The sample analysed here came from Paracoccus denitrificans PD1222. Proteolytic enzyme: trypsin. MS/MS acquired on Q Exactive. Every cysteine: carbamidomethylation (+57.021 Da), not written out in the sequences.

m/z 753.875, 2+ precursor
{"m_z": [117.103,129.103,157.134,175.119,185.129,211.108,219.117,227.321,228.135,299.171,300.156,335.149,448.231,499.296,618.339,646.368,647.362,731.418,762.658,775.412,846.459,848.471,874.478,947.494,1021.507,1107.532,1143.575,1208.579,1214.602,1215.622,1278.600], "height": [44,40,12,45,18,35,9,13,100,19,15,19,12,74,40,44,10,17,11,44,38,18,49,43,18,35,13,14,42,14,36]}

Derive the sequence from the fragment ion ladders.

The precursor appears at m/z 753.875 with charge 2+; its neutral mass is 1505.735 Da.

We read the y series from the C-terminus, starting from water plus a proton (19.018):
y1 175.119: +156.101 = R
y2 335.149: +160.030 = C(+57.02)
y3 448.231: +113.082 = L/I
y5 618.339: +170.108 = a mass that would fit A + V, or G + L/I
y6 731.418: +113.079 = L/I
y7 846.459: +115.041 = D
y8 947.494: +101.035 = T
y9 1107.532: +160.038 = C(+57.02)
y10 1208.579: +101.047 = T
Beyond the last y ion, up to the whole peptide (MH+): 298.16 = a gap, not read here

b series, reading in from the N-terminus, initial value a proton (1.007):
b2 185.129: +184.122 = a mass that would fit A + L/I
b3 299.171: +114.042 = N

That gives (184.122 Da)NTCTDL(170.108 Da)LCR; these steps do not settle the rest. Mass does not tell L from I, so L stands for either.

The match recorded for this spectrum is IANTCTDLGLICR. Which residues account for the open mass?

IA weighs 184.121, for the gap of 184.122.
GL weighs 170.106, for the gap of 170.108.
Whole peptide: calculated 1505.733 Da, measured 1505.735.

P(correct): 99%
Fragment assignments: 157.13 a2 | 175.12 y1 | 185.13 b2 | 299.17 b3 | 335.15 y2 | 448.23 y3 | 618.34 y5 | 731.42 y6 | 846.46 y7 | 947.49 y8 | 1107.53 y9 | 1208.58 y10